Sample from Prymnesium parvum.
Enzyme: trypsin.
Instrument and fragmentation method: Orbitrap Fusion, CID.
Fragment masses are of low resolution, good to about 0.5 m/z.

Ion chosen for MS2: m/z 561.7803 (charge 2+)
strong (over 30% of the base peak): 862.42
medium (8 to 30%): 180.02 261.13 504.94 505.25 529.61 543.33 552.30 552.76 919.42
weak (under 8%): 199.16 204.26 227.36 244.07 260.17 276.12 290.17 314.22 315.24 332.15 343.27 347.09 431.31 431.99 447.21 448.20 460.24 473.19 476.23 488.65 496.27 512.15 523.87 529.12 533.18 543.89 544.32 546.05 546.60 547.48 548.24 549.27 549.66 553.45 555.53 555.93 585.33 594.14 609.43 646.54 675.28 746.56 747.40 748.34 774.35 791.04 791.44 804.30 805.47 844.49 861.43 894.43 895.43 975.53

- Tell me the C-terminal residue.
  Lysine [K].

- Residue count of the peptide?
  10 residues in total.

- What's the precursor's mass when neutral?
  The value is 1121.546 Da, the product of (m/z − 1.00728) and 2.

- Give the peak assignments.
  204.26 → y2
261.13 → b2
290.17 → a3
314.22 → y3-H2O
315.24 → y3-NH3
332.15 → y3
431.31 → y4
505.25 → y9++
512.15 → b5-NH3
552.76 → precursor-H2O++
675.28 → b6-NH3
774.35 → b7-NH3
791.44 → b7
805.47 → y7
844.49 → y8-H2O
862.42 → y8
919.42 → b8

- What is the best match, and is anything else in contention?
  {"IM[Oxidation]GPNYVQGK": "99%"}

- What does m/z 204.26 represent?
  The signal at m/z 204.26 corresponds to y2, namely the last 2 residues (GK), charge 1+.

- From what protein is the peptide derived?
  Tr-type G domain-containing protein (AB1Y20_000861, A0AB34K9V7), residues 421 to 430.